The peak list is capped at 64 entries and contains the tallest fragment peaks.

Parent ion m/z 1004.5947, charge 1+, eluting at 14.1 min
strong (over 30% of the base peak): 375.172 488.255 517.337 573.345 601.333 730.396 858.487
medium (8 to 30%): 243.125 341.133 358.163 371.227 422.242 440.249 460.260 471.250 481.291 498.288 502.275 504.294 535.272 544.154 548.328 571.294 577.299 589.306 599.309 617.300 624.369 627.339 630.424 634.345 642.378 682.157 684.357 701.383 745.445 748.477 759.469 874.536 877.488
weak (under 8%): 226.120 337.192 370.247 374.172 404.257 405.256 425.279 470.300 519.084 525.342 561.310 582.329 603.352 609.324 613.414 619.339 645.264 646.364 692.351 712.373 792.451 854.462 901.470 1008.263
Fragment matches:
mz,ion
404.257,y3 +EKK
517.337,y4 +L
630.424,y5 +I
745.445,y6 +D
375.172,b3 +MKD
488.255,b4 +I
601.333,b5 +L
730.396,b6 +E
858.487,b7 +K
613.414,y5-NH3
712.373,b6-H2O
460.260,a4
573.345,a5
371.227,int(LEK)
470.300,int(KDIL)
471.250,int(DILE)
Peptide: MKDILEKK - 99%
Modified residues: none
Precursor error: +13.8 ppm
Source protein: Heat shock protein HSP 90-alpha (HSP90AA1, P07900)
Residues: 575-582
Taxon: Homo sapiens
Precursor neutral mass: 1003.587 Da
Residues the ladder does not order: M1-K2

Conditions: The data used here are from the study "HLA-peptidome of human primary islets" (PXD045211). The material is from Homo sapiens. The sample: material: pancreatic islets; clinical group: non-diabetic donor; treatment: none (untreated); extract: HLA class I-bound peptides (W6/32 immunoprecipitation). Prep note: protease digestion skipped. Instrument: timsTOF SCP.